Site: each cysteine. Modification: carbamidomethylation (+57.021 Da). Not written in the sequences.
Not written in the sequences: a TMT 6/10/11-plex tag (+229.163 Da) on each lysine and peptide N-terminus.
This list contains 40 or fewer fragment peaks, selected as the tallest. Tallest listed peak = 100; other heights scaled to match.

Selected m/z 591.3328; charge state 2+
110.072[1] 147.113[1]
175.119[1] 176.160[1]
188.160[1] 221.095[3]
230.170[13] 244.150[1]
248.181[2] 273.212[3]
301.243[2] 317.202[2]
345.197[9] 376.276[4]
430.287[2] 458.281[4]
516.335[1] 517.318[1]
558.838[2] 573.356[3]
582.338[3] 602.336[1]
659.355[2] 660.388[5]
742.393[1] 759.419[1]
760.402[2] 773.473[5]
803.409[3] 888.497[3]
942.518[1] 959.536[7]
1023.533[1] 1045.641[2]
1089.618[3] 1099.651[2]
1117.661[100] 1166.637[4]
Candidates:
* DLSGGM[+15.9949]K (0.90)
Formula: C44[13C]8H90N10[15N]2O16S; Monoisotopic mass: 1180.6528 Da; Error: -1.4 ppm; Precursor neutral mass: 1180.651 Da; Order taken from the database: S3-G4
Assigned peaks:
230.17: cleaved tag
317.20: a1
345.20: b1
376.28: y1
430.29: a2
458.28: b2
516.34: y3-CH4SO
517.32: a3
573.36: y4-CH4SO
602.34: b4
659.36: b5
660.39: y5-CH4SO
742.39: b6-CH4SO
773.47: y6-CH4SO

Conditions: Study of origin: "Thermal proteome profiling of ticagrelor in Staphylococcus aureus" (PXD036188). Organism(s): Staphylococcus aureus. Recorded for this sample: tmt mix: ticagrelor doses and temperatures (2D thermal proteome profiling). The protease used was trypsin. The instrument used was Q Exactive.